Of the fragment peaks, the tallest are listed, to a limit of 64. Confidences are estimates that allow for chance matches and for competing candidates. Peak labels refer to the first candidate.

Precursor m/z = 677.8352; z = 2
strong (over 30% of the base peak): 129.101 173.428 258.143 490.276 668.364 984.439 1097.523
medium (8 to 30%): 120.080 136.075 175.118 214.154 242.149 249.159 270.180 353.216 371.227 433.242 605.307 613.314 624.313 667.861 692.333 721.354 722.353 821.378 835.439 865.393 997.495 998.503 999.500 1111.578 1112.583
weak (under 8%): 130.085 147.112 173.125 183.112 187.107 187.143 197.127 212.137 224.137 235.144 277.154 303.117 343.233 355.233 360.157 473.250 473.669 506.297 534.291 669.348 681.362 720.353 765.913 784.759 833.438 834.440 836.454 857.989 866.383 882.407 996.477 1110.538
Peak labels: 175.118 y1+ +R, 490.276 y4+ +PFA, 605.307 y5+ +D, 692.333 y6+ +S, 821.378 y7+ +E, 984.439 y8+ +Y, 1097.523 y9+ +I, 258.143 b2+ +AK(+58.01), 371.227 b3+ +I, 534.291 b4+ +Y, 865.393 b7+ +ESD, 473.250 y4-NH3+, 353.216 b3-H2O+, 343.233 a3+, 506.297 a4+, 249.159 int IY-CO, 277.154 int IY, 360.157 int DPF, 120.080 F immonium, 136.075 Y immonium
Likeliest peptide: AK(+58.01)IYESDPFAR (60%)
Measured neutral mass: 1353.656 Da

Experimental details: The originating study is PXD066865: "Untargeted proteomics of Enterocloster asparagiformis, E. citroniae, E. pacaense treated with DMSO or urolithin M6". Recorded for this sample: material: cell lysate; treatment: vehicle (DMSO); time: 4 h. The digest was prepared with trypsin. Instrument: Orbitrap Fusion.